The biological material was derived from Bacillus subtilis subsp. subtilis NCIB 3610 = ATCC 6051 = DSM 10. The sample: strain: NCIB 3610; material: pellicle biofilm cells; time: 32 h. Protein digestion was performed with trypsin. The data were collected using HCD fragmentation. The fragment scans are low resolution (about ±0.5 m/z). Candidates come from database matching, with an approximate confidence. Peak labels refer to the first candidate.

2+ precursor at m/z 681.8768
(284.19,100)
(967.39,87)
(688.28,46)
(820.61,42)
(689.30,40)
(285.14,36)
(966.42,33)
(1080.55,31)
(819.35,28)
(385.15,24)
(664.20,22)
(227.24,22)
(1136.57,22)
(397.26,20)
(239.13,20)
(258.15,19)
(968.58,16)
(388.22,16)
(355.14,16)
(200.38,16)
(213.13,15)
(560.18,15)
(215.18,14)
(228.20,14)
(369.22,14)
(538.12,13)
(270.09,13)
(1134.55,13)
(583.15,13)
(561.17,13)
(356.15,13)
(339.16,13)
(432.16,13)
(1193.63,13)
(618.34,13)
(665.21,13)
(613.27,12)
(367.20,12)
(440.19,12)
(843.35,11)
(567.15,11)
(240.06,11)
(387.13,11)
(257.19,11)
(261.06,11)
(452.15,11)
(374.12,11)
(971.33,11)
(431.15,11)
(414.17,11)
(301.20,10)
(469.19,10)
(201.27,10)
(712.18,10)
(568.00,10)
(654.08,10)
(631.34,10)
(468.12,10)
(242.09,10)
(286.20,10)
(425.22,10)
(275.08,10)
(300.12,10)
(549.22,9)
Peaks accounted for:
mz,ion
257.19,y2-H2O
275.08,y2
284.19,b3
369.22,a4
388.22,y3
397.26,b4
560.18,y5
613.27,y6-H2O
631.34,y6
688.28,y7
819.35,y8
966.42,y9
Suggested sequence: AVLIFMGAGDIQK
Confidence in the match: high
Mods: none
Calculated monoisotopic mass: 1361.7377 Da
Intensity explained: 27%
Bond coverage: 8 of 12